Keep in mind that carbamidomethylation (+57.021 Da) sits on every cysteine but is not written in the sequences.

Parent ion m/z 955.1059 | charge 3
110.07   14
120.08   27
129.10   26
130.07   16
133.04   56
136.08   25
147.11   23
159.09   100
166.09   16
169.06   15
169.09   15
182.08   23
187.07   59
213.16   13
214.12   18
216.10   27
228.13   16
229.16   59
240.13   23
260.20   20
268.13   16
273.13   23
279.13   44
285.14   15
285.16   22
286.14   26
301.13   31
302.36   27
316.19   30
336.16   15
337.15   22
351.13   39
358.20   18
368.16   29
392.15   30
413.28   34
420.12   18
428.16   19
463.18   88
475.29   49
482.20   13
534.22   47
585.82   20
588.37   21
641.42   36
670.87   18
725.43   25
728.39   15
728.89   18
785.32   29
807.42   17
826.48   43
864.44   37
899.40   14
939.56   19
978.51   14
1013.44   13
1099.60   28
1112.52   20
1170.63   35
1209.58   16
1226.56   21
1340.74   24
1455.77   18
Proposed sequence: EGVCGSDGM[+15.9949]NINGTN[+0.9840]GLACITHISQLK
ID confidence: possible
Could also be: EGVCGSDGM[+15.9949]NINGTN[+0.9840]GLACITHLSQLK, possible
Leucine and isoleucine cannot be told apart here.
Neutral mass: 2862.296 Da
Identified fragments, assuming the first:
| m/z | ion |
|---|---|
| 147.11 | y1 |
| 260.20 | y2 |
| 475.29 | y4 |
| 588.37 | y5 |
| 725.43 | y6 |
| 826.48 | y7 |
| 939.56 | y8 |
| 1099.60 | y9 |
| 1170.63 | y10 |
| 585.82 | y10++ |
| 1340.74 | y12 |
| 670.87 | y12++ |
| 1455.77 | y13 |
| 728.39 | y13++ |
| 807.42 | y15++ |
| 864.44 | y16++ |
| 1209.58 | y23++ |
| 187.07 | b2 |
| 286.14 | b3 |
| 129.10 | y1-H2O |
| 169.06 | b2-H2O |
| 268.13 | b3-H2O |
| 428.16 | b4-H2O |
| 285.16 | internal ING |
| 420.12 | internal CGSD |
| 110.07 | immonium H |
| 133.04 | immonium C(cam) |
| 728.89 | y13++ iso1 |

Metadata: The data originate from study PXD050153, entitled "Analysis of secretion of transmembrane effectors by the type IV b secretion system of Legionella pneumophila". Sample from Legionella pneumophila. The proteins underwent trypsin digestion. The peptide ions were fragmented by HCD; the mass spectrometer was Q Exactive.